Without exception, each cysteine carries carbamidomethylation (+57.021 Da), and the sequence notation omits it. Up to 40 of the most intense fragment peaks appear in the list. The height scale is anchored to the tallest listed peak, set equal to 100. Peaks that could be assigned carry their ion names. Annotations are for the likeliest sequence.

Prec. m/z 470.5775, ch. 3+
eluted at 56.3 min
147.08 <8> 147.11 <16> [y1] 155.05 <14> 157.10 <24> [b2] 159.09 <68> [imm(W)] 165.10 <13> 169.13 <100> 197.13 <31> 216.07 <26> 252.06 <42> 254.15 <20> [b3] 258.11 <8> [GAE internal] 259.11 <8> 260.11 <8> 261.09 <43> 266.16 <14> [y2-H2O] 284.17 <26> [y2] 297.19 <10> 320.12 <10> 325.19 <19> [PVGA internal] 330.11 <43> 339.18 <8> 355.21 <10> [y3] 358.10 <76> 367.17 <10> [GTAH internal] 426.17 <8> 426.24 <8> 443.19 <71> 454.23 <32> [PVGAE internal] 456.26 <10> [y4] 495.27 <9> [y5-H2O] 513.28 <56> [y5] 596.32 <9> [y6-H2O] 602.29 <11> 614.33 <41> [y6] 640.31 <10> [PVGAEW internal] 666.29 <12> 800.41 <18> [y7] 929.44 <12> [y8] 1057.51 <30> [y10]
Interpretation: GVPVGAEWTGTAHK, 99%
Calculated monoisotopic mass: 1408.7099 Da; Matched intensity: 45%; Observed mass: 1408.711 Da; Specificity: one end was not made by the enzyme; Residues whose order the peaks leave open: G1-V2, G5-A6

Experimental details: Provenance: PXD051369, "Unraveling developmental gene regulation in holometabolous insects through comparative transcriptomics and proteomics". Sample origin: Bombyx mori. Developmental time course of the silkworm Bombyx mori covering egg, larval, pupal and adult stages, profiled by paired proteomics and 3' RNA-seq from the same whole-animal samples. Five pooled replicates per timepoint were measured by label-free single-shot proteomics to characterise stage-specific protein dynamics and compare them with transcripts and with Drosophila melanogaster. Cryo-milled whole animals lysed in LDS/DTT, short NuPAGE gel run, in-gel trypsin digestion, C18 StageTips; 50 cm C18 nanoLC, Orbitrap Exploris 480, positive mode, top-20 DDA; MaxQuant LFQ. The sample: material: whole animal; time: egg, freshly laid (white); stage: egg. Digest: trypsin. Instrument and fragmentation method: Orbitrap Exploris 480, HCD.